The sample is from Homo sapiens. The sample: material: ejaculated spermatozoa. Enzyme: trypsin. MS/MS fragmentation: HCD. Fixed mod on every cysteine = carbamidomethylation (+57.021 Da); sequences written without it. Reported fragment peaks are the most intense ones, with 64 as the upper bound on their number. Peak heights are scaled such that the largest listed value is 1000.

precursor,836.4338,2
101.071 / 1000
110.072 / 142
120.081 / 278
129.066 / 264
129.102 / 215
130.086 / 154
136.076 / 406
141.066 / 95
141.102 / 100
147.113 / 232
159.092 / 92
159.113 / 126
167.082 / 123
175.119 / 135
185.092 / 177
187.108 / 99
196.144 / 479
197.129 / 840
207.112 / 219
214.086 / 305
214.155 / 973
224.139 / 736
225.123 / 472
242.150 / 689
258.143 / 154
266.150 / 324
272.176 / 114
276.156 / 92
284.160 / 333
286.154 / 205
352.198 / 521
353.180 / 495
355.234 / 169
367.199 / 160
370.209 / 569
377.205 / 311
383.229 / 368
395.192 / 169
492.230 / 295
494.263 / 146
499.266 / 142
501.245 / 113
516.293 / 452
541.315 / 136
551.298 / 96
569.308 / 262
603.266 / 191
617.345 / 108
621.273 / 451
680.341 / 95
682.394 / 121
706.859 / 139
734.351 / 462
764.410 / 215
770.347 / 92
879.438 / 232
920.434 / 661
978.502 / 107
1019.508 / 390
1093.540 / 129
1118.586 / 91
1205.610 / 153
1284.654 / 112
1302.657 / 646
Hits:
* QLQPSVVWIEDTEK: 0.99
Mods: none
Bonds covered: 12 of 13
Protein: Dynein regulatory complex protein 11 (IQCA1, Q86XH1)
Protein's organism: Homo sapiens
Ion assignments:
101.071 / 1000 [a1]
110.072 / 142 [?]
120.081 / 278 [?]
129.066 / 264 [?]
129.102 / 215 [y1-H2O]
130.086 / 154 [y1-NH3]
136.076 / 406 [?]
141.066 / 95 [?]
141.102 / 100 [?]
147.113 / 232 [y1]
159.092 / 92 [imm W]
159.113 / 126 [int(SV-CO)]
167.082 / 123 [int(PS-H2O)]
175.119 / 135 [?]
185.092 / 177 [int(PS)]
187.108 / 99 [int(SV)]
196.144 / 479 [?]
197.129 / 840 [?]
207.112 / 219 [?]
214.086 / 305 [?]
214.155 / 973 [a2]
224.139 / 736 [b2-H2O]
225.123 / 472 [b2-NH3]
242.150 / 689 [b2]
258.143 / 154 [y2-H2O]
266.150 / 324 [int(PSV-H2O)]
272.176 / 114 [?]
276.156 / 92 [y2]
284.160 / 333 [int(PSV)]
286.154 / 205 [int(VW)]
352.198 / 521 [b3-H2O]
353.180 / 495 [b3-NH3]
355.234 / 169 [?]
367.199 / 160 [?]
370.209 / 569 [b3]
377.205 / 311 [y3]
383.229 / 368 [int(PSVV)]
395.192 / 169 [?]
492.230 / 295 [y4]
494.263 / 146 [?]
499.266 / 142 [?]
501.245 / 113 [y8-H2O++]
516.293 / 452 [?]
541.315 / 136 [?]
551.298 / 96 [?]
569.308 / 262 [int(PSVVW)]
603.266 / 191 [y5-H2O]
617.345 / 108 [?]
621.273 / 451 [y5]
680.341 / 95 [?]
682.394 / 121 [int(PSVVWI)]
706.859 / 139 [y12-H2O++]
734.351 / 462 [y6]
764.410 / 215 [?]
770.347 / 92 [?]
879.438 / 232 [?]
920.434 / 661 [y7]
978.502 / 107 [?]
1019.508 / 390 [y8]
1093.540 / 129 [?]
1118.586 / 91 [y9]
1205.610 / 153 [y10]
1284.654 / 112 [y11-H2O]
1302.657 / 646 [y11]